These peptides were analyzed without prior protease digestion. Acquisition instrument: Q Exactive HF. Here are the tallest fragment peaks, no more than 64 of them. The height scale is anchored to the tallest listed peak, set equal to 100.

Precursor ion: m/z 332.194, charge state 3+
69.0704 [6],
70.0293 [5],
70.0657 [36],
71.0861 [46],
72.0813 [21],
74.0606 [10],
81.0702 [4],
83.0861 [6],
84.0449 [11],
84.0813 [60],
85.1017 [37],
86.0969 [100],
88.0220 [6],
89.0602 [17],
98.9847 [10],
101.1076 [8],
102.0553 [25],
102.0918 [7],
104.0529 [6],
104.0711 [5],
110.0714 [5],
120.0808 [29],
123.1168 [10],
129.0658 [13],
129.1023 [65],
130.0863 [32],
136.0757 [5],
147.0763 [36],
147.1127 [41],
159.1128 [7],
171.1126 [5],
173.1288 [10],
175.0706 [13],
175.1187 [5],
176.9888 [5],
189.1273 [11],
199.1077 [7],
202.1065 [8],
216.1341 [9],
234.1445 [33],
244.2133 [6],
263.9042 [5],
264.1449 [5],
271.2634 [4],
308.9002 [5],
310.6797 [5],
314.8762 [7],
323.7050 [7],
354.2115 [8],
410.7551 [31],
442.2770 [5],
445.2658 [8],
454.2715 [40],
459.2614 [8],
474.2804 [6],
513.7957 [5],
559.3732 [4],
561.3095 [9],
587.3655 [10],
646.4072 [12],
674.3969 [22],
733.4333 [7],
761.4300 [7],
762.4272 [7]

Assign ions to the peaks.
147.11 (y1 +K), 74.06 (y1^2), 234.14 (y2 +S), 354.21 (y6^2), 410.76 (y7^2 +I), 454.27 (y8^2 +S), 175.07 (b2 +SS), 761.43 (b7), 129.10 (y1-18), 130.09 (y1-17), 216.13 (y2-18), 445.27 (y8-18^2), 147.08 (a2), 733.43 (a7), 474.28 (int(IRGF)), 84.08 (Imm-K-17), 86.10 (Imm-L/I), 101.11 (Imm-K), 120.08 (Imm-F)

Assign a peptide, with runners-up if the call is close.
SSIRGFLSK
Posterior probability: 99%

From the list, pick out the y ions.
y1, y2, y6, y7 and y8.

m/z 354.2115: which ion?
Identity of m/z 354.2115: y6^2 - the last 6 residues (RGFLSK), charge 2+.